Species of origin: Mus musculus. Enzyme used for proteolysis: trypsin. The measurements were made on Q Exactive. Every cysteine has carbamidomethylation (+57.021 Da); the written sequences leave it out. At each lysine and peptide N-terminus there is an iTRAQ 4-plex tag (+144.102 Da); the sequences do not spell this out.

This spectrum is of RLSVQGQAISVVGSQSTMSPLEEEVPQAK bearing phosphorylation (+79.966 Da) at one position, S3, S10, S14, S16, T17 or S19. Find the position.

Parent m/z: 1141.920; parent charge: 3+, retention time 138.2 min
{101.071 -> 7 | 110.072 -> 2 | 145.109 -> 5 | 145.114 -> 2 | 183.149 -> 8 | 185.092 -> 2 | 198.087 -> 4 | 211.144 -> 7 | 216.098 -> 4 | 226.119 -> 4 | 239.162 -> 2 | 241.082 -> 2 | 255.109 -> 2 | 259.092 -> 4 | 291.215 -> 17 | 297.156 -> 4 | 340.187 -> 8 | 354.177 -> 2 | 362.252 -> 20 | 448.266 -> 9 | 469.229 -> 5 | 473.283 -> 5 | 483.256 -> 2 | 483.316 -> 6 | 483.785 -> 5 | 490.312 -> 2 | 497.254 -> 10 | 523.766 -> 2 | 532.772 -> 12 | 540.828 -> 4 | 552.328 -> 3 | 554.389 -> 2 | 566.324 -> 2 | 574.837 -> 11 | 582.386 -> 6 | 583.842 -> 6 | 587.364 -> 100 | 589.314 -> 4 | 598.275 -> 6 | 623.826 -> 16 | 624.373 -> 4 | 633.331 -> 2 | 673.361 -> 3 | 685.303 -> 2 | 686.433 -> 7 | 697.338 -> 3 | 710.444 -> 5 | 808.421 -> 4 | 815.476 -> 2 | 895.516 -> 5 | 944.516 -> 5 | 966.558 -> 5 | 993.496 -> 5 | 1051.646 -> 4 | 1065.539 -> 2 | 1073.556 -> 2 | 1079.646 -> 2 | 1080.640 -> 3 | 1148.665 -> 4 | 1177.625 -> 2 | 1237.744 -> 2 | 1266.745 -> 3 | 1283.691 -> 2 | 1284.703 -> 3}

When tested against b7++ at 497.254, b8++ at 532.772 and b7 at 993.496, the placement at S3 holds and the placement at S10 does not. S3 accounts for b7++ at 497.254, b8++ at 532.772 and b7 at 993.496, which S14 cannot do. The signal assigned to b7++ at 497.254, b8++ at 532.772 and b7 at 993.496 is compatible with S3 and not with S16. Site: S3. Peptide: RLS[Phospho]VQGQAISVVGSQSTMSPLEEEVPQAK.

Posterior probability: 99%
Peaks accounted for: Q immonium = 101.071, intact tag = 145.109, int. PL-CO = 183.149, int. SP = 185.092, int. SQ-H2O = 198.087, int. PL = 211.144, int. SQ = 216.098, int. PQ = 226.119, int. EE-H2O = 241.082, int. EE = 259.092, y1 = 291.215, int. PQA = 297.156, int. PLE = 340.187, y2 = 362.252, b7-H3PO4++ = 448.266, int. PLEE = 469.229, y3-NH3 = 473.283, b3-H3PO4 = 483.316, b8-H3PO4++ = 483.785, y3 = 490.312, b7++ = 497.254, b8-H2O++ = 523.766, b8++ = 532.772, b4-H3PO4 = 582.386, b10-H3PO4++ = 583.842, y4 = 587.364, b9++ = 589.314, int. PLEEE = 598.275, b10-H2O++ = 623.826, b11-H2O++ = 673.361, y5 = 686.433, int. PLEEEV = 697.338, b5-H3PO4 = 710.444, b5 = 808.421, y6 = 815.476, b7-H3PO4 = 895.516, y7 = 944.516, b8-H3PO4 = 966.558, b7 = 993.496, y8 = 1073.556, b9-H3PO4 = 1079.646, b9 = 1177.625, y10 = 1283.691